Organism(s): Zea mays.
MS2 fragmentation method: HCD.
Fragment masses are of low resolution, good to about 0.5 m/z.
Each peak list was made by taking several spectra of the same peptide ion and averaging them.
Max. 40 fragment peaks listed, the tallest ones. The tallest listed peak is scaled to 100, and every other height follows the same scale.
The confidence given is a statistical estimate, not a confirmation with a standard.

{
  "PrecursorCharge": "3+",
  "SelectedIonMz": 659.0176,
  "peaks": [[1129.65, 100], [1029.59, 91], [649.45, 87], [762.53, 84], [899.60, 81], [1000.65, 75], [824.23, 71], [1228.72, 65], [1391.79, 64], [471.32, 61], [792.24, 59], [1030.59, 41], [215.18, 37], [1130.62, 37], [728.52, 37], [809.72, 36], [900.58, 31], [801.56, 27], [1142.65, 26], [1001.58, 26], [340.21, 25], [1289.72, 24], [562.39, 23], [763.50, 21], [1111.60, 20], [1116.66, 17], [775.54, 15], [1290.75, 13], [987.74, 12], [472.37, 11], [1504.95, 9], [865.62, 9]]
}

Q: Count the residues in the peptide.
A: 17 residues.

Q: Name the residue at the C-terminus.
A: Lysine (K)

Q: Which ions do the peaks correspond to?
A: 562.39 = y5, 649.45 = y6, 762.53 = y7, 899.60 = y8, 1000.65 = y9, 1129.65 = y10, 1228.72 = y11, 1391.79 = y12, 1504.95 = y13, 809.72 = y14 2+, 471.32 = b4, 1111.60 = y10-H2O, 340.21 = b3-H2O, 472.37 = b4 isotope, 763.50 = y7 isotope, 900.58 = y8 isotope, 1001.58 = y9 isotope, 1130.62 = y10 isotope

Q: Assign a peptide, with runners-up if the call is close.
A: LDELIYVETHLSNLSTK
Est. probability: 99%

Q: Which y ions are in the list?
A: y5, y6, y7, y8, y9, y10, y11, y12, y13 and y14.

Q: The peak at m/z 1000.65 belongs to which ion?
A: That's y9 at m/z 1000.65, in other words the last 9 residues (THLSNLSTK), charge 1+.